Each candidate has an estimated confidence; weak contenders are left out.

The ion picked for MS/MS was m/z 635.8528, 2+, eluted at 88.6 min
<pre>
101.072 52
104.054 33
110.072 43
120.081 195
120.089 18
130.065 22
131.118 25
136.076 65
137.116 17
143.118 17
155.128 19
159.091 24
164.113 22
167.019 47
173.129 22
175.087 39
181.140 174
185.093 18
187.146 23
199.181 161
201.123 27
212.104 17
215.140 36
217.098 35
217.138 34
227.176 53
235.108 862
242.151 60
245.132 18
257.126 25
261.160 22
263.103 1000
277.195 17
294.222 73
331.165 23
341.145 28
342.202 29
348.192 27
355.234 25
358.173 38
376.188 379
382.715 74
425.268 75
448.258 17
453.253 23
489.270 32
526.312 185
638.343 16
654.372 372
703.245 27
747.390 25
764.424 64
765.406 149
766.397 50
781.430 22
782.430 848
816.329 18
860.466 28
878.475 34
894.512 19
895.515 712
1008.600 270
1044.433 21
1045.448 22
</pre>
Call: DFLLQQTMLR(+6) - confident
Mods: a heavy SILAC label on R10
Formula: C50[13C]6H93N15O16S
Monoisotopic mass: 1269.6847 Da
Mass error: +5.0 ppm
Explained intensity: 87%
Cleavages seen: 8 of 9
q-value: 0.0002
Protein: Lactoylglutathione lyase (GLO1, Q04760)
Organism: Homo sapiens
Precursor neutral mass: 1269.691 Da
Stretches of unproven order: D1-F2
Interpreted peaks: 263.10 = b(2), 235.11 = a(2), 782.43 = y(6), 895.52 = y(7), 376.19 = b(3), 654.37 = y(5), 1008.60 = y(8), 120.08 = F immonium, 526.31 = y(4), 181.14 = y(1), 199.18 = LL-CO internal, 765.41 = y(6)-NH3, 425.27 = y(3), 382.72 = y(6)-H2O²⁺, 294.22 = y(2), 764.42 = y(6)-H2O, 242.15 = LQ internal, 227.18 = LL internal, 101.07 = Q immonium, 358.17 = b(3)-H2O, 217.14 = ML-CO internal, 104.05 = M immonium, 489.27 = b(4), 348.19 = a(3), 257.13 = QQ internal, 355.23 = LLQ internal, 261.16 = FL internal, 164.11 = y(1)-NH3, 245.13 = ML internal, 277.20 = y(2)-NH3, 448.26 = y(7)²⁺

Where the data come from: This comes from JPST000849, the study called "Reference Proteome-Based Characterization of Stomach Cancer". The sample was prepared from Homo sapiens. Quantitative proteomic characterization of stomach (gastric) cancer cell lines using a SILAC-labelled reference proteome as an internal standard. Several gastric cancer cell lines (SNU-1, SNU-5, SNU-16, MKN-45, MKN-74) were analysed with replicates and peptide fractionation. Recorded for this sample: strain: SNU-16; material: cells; health: stomach cancer; fraction: fraction 6. enzyme=trypsin. Which instrument and fragmentation? Q Exactive and HCD.